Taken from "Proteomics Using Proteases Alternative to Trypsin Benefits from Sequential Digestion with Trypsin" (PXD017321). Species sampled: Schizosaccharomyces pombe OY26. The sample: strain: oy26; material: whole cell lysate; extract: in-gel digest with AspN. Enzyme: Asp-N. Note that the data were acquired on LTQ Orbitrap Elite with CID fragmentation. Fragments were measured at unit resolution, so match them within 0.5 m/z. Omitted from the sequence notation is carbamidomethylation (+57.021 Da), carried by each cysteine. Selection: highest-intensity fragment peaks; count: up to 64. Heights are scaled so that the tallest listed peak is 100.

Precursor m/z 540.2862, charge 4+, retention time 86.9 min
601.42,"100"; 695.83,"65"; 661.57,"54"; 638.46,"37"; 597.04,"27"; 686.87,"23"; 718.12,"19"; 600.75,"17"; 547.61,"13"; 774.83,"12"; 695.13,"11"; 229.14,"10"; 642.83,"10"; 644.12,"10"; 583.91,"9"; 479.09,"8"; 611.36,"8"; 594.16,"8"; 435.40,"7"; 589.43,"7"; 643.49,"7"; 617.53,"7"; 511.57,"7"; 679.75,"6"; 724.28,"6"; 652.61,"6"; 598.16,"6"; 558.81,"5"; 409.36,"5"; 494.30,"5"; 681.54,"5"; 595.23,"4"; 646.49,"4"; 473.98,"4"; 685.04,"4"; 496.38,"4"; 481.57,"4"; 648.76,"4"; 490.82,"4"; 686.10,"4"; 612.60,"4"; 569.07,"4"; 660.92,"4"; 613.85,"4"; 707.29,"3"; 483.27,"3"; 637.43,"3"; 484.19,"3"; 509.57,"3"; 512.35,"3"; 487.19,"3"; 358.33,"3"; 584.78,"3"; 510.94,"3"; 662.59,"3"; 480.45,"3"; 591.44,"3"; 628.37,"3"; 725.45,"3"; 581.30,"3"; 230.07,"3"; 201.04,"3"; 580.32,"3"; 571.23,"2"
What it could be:
* DNQPGVLIQ[+0.9840]VFEGERARTK (45%)
* DNQPGVLIQVFEGERAR[+0.9840]TK (25%)
* DNQPGVLIQVFEGER[+0.9840]ARTK (20%)
Observed mass: 2157.116 Da
Ions assigned (top candidate): 479.09 (y12+++); 547.61 (y9++); 594.16 (b6-NH3); 597.04 (y10++); 601.42 (y16+++); 611.36 (b6); 644.12 (y17+++); 661.57 (y11++); 718.12 (y12++); 724.28 (b7); 725.45 (b7 13C); 774.83 (y13++)